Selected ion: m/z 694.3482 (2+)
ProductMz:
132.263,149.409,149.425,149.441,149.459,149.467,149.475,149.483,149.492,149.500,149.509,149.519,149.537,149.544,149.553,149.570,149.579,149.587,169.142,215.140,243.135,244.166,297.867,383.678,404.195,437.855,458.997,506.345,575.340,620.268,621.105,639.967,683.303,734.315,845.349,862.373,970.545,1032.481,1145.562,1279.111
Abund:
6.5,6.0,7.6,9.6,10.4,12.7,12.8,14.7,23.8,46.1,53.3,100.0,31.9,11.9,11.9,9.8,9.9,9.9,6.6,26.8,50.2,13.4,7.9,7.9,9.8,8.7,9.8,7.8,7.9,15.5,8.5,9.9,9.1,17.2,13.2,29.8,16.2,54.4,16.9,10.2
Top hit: IEIGIQNSEC[+57.0215]PK [confident, 99%]
Modified residues: carbamidomethylation on C10 | Chemical formula: C58H98N16O21S | Share of listed intensity explained: 33% | Cleavages seen: 7 of 11 | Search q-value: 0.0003 | Order taken from the database: I1-E2, G4-I5, S8-E9, P11-K12
Peak labels: 215.14 -> a2 | 243.14 -> b2 | 244.17 -> y2 | 404.20 -> y3 | 620.27 -> y5 | 734.32 -> y6 | 845.35 -> y7-17 | 862.37 -> y7 | 1032.48 -> y9 | 1145.56 -> y10

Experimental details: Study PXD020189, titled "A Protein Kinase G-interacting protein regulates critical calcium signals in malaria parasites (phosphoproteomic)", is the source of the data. The biological material was derived from Plasmodium berghei ANKA. The study examines how the cGMP-dependent protein kinase PKG controls calcium signals in malaria parasites through its partner protein ICM1. Phosphoproteomic analysis in Plasmodium berghei gametocytes maps a densely phosphorylated ICM1 region whose phosphorylation depends on PKG activity. Conditions of this sample: strain: ANKA. The enzyme used for digestion was trypsin. Spectra were acquired on Orbitrap Fusion Lumos.